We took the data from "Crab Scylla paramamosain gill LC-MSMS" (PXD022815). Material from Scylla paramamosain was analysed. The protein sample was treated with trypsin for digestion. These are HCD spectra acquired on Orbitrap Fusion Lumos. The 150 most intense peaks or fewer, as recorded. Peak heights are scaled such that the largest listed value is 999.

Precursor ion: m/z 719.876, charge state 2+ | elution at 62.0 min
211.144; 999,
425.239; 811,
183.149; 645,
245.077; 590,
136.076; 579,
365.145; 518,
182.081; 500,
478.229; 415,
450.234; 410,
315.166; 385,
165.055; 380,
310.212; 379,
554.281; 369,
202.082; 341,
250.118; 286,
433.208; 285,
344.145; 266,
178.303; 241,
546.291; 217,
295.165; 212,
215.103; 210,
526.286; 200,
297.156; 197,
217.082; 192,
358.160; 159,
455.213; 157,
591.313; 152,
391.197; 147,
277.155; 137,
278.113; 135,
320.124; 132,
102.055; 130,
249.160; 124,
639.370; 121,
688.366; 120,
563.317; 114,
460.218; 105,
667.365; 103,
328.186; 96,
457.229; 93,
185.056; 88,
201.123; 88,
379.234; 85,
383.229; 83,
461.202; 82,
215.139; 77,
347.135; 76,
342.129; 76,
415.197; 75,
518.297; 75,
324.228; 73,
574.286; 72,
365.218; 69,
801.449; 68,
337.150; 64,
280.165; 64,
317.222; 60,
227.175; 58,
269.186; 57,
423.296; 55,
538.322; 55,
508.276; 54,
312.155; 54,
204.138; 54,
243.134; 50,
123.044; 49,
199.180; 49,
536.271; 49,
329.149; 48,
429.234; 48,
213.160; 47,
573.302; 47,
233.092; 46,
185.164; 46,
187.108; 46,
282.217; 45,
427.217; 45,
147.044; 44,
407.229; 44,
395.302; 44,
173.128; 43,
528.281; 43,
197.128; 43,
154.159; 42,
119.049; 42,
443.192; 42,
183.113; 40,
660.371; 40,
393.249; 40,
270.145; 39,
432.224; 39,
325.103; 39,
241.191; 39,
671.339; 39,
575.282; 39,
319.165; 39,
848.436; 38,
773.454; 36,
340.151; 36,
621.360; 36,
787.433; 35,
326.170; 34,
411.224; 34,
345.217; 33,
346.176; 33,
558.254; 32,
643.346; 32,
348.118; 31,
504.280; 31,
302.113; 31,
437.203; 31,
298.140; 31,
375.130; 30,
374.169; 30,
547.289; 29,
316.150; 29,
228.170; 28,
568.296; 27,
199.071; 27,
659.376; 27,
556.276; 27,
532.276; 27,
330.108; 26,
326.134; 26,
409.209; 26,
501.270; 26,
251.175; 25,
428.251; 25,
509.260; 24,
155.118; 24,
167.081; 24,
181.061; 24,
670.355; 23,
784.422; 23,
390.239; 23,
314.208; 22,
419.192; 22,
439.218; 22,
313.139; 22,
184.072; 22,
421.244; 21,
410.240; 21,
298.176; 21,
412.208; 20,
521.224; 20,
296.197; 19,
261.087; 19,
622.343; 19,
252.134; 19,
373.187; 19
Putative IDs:
#1 LSNYLPLVDELY, 99%
PTMs: none; Molecular formula: C68H103N13O21; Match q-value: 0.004; Measured neutral mass: 1437.737 Da; Termini: one end was not made by the enzyme; Order taken from the database: L1-S2, V8-E10
Annotated peaks: immonium E = 102.055, immonium Y = 136.076, a2+ = 173.128, y1+ = 182.081, b2-H2O+ = 183.113, b2+ = 201.123, y2-H2O+ = 277.155, y2+ = 295.165, b3-H2O+ = 297.156, b3-NH3+ = 298.140, int(PLV) = 310.212, b3+ = 315.166, int(LPL) = 324.228, int(VDE-H2O) = 326.134, int(LVD) = 328.186, int(DEL-H2O) = 340.151, int(VDE) = 344.145, int(SNY-H2O) = 347.135, int(DEL) = 358.160, int(SNY) = 365.145, int(NYL) = 391.197, int(LPLV) = 423.296, int(PLVD) = 425.239, a4+ = 450.234, int(LVDE) = 457.229, b4-H2O+ = 460.218, b4-NH3+ = 461.202, b4+ = 478.229, y4-H2O+ = 521.224, int(PLVDE) = 554.281, a5+ = 563.317, b5-H2O+ = 573.302, b5-NH3+ = 574.286, b5+ = 591.313, a6+ = 660.371, int(PLVDEL) = 667.365, b6-H2O+ = 670.355, b6-NH3+ = 671.339, b6+ = 688.366, a7+ = 773.454, b7-NH3+ = 784.422, b7+ = 801.449, y7+ = 848.436